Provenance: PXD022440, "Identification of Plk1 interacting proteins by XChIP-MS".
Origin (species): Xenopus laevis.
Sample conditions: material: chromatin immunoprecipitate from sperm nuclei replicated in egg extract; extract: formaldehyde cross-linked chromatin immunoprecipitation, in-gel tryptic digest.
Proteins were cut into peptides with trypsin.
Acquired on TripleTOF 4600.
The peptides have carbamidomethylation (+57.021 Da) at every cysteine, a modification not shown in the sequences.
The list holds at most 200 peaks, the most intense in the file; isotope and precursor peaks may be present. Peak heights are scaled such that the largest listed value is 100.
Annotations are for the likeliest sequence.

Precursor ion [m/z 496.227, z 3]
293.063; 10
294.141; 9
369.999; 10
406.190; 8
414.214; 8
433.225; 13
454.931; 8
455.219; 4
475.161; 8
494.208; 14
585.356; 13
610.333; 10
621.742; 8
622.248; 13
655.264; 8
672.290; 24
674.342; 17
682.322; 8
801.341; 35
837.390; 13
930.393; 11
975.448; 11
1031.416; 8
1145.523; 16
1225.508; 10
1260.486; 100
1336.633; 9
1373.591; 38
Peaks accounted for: {"672.290": "y5", "801.341": "y6", "930.393": "y7", "1031.416": "y8", "1260.486": "y10", "1373.591": "y11", "655.264": "y5-NH3", "621.742": "y10-H2O^2+", "622.248": "y10-NH3^2+"}
Peptide: LLDNTEEAECHR (confidence 90%)
Intensity explained: 55% | Bond coverage: 6 of 11 | Protein match: Large ribosomal subunit protein bL21m (mrpl21.L, Q3KPT2) | Order not shown by the fragments: D3-N4, A8-R12